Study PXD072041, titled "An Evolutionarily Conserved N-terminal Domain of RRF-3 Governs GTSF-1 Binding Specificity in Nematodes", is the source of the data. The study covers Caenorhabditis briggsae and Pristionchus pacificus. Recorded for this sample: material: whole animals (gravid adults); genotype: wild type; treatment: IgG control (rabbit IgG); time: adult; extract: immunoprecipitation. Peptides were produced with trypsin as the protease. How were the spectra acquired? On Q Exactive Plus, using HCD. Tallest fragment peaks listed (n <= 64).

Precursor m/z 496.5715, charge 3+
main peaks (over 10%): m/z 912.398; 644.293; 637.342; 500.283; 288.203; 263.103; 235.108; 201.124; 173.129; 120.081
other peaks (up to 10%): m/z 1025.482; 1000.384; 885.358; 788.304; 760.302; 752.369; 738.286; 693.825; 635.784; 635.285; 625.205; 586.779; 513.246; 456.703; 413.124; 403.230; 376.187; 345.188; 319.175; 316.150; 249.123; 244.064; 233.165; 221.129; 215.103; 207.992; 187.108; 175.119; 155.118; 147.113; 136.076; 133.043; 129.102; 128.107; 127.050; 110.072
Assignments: {"y1+ +R": 175.119, "y2+ +I": 288.203, "y3+ +D": 403.230, "y4+ +P": 500.283, "y5+ +H": 637.342, "y5++": 319.175, "y6+ +D": 752.369, "y7+ +C(+57.02)": 912.398, "y7++": 456.703, "y8+ +I": 1025.482, "y8++": 513.246, "y9++ +F": 586.779, "y10++ +D": 644.293, "y11++ +V": 693.825, "b2+ +TV": 201.124, "b3+ +D": 316.150, "y10-H2O++": 635.285, "y10-NH3++": 635.784, "a2+": 173.129, "internal-VD-CO": 187.108, "internal-VD": 215.103, "internal-DF-CO": 235.108, "internal-DF": 263.103, "internal-DFI": 376.187, "internal-C(+57.02)DH": 413.124, "imm H": 110.072, "imm F": 120.081, "imm C(cam)": 133.043}
Top candidate: TVDFIC(+57.02)DHPDIR (confidence 0.99)
Mods: carbamidomethylation on C6 | Calculated monoisotopic mass: 1486.6875 Da | Mass error: +3.5 ppm | Matched intensity: 88% | Protein match: Probable methylmalonate-semialdehyde/malonate-semialdehyde dehydrogenase [acylating], mitochondrial (WBGene00108100, A0A2A6CZ33) | Taxon: Pristionchus pacificus